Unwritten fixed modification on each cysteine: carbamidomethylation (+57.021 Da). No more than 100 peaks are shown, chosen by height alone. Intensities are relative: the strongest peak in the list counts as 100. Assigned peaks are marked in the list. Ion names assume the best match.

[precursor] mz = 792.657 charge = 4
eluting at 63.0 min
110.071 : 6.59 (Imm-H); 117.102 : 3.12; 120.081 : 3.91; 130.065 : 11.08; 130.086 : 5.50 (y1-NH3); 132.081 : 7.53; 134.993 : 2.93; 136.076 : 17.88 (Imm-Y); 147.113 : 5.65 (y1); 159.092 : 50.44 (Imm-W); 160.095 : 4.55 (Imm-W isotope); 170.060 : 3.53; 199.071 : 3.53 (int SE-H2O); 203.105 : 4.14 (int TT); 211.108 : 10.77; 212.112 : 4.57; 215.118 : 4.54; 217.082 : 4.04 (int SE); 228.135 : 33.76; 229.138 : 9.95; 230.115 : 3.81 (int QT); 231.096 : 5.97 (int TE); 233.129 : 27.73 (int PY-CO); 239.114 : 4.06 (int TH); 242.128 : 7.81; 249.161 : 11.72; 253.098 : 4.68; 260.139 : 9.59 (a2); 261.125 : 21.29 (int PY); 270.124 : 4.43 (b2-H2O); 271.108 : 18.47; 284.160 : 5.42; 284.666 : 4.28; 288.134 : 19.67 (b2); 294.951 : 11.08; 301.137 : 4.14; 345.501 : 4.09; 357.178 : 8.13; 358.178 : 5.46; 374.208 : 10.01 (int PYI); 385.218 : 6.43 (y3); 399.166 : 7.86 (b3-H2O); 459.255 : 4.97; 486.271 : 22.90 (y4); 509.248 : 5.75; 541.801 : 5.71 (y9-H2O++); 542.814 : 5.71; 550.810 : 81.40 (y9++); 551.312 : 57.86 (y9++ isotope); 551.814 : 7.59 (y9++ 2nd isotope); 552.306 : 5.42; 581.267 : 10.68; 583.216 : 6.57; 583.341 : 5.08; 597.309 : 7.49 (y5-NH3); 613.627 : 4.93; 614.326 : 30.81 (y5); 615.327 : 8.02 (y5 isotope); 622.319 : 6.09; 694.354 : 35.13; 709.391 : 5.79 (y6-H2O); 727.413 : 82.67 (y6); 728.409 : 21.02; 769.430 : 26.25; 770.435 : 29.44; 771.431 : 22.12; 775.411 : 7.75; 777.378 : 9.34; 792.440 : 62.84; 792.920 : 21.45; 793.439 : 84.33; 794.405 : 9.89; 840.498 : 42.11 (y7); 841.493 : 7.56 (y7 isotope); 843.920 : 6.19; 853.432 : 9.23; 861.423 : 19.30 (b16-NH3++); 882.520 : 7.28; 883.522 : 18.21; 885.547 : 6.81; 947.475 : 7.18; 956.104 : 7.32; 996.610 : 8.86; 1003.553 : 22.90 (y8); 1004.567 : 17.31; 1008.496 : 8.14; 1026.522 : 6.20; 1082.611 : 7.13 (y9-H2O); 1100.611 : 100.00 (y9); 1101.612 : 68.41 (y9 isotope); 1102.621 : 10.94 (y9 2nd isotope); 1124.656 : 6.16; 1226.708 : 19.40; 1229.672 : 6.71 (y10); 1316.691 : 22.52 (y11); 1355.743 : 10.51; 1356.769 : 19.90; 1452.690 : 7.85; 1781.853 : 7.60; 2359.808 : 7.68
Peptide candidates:
#1 WTENSLGNSLHPTVTTISEPYIIQTHTK (0.90)
Modifications: none
Molecular formula: C141H219N37O46
Theoretical neutral mass: 3166.5935 Da
Backbone bonds with an ion: 11 of 27
Source protein: Leucine-rich repeat-containing protein 4 (LRRC4, Q9HBW1)
Residues: 618-645
Species: Homo sapiens
Residues whose order the peaks leave open: W1-T2, E3-I17, H26-T27

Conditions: Derived from Homo sapiens. Fragmentation was done with HCD.